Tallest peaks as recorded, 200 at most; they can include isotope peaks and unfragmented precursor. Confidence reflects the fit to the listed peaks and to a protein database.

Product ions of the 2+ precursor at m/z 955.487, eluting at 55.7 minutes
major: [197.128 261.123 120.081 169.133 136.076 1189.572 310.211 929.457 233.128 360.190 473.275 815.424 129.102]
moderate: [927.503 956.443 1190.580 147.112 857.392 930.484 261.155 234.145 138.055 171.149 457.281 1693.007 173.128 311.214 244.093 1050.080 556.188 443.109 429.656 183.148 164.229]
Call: YPVLFTPYGGPGAQEVSK
Reliability: good, 90%
Modifications: none | Molecular formula: C90H132N20O26 | Bond coverage: 8 of 17 | Stretches of unproven order: Y1-P2, F5-T6, P7-Y8, P11-V16
Marked peaks: 147.112 [y(1)] | 234.145 [y(2)] | 815.424 [y(8)] | 929.457 [y(10)] | 1189.572 [y(12)] | 261.123 [b(2)] | 360.190 [b(3)] | 473.275 [b(4)] | 129.102 [y(1)-H2O] | 233.128 [a(2)] | 169.133 [internal-PV-CO] | 197.128 [internal-PV] | 310.211 [internal-PVL] | 457.281 [internal-PVLF] | 120.081 [imm F] | 136.076 [imm Y] | 311.214 [internal-PVL isotope] | 1190.580 [y(12) isotope]

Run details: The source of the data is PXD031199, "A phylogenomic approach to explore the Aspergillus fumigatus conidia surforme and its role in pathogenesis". The sample: material: conidial surface peptides (trypsin shaving); medium: potato dextrose agar. Digestion: trypsin. Instrument used: Q Exactive HF.